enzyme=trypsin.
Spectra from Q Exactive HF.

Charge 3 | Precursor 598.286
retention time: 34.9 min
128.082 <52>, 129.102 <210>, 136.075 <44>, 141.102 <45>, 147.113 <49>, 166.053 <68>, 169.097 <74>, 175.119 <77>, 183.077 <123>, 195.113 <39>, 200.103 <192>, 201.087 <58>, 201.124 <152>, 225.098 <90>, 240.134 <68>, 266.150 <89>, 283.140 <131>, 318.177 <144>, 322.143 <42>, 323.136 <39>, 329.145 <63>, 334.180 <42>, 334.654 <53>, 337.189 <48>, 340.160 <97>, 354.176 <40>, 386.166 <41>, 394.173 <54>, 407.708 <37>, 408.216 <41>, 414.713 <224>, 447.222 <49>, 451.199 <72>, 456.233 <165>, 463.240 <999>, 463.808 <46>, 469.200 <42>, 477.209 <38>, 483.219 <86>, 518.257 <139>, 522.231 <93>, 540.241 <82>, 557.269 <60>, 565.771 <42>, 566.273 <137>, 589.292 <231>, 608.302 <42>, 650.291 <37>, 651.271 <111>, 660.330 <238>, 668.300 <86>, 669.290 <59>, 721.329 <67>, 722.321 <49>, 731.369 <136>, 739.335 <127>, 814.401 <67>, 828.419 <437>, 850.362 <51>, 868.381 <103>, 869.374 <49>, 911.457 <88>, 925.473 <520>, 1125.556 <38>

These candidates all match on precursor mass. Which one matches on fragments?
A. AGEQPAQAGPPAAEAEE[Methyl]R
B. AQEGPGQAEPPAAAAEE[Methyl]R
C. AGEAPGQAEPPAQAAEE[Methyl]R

B. In terms of matched b and y ions, the counts are 6 for A, 20 for B and 7 for C.

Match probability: 0.85
Annotated peaks: 463.240 y9^2+ | 925.473 y9 | 828.419 y8 | 660.330 y6 | 589.292 y5 | 414.713 y8^2+ | 200.103 b2 | 318.177 y2 | 518.257 y4 | 731.369 y7 | 283.140 internal PGQ | 739.335 b8 | 183.077 b2-NH3 | 651.271 b7-NH3 | 868.381 b9 | 340.160 internal GPGQ | 522.231 b6-H2O | 266.150 internal PPA | 668.300 b7 | 483.219 b5 | 540.241 b6 | 175.119 y1 | 169.097 internal PA | 240.134 internal PAA | 721.329 b8-H2O | 329.145 b3 | 201.087 internal AE | 850.362 b9-H2O | 447.222 y3 | 337.189 internal PPAA | 141.102 internal PA-CO | 386.166 b4 | 354.176 internal PGQA | 195.113 internal PP | 1125.556 y11 | 650.291 b7-H2O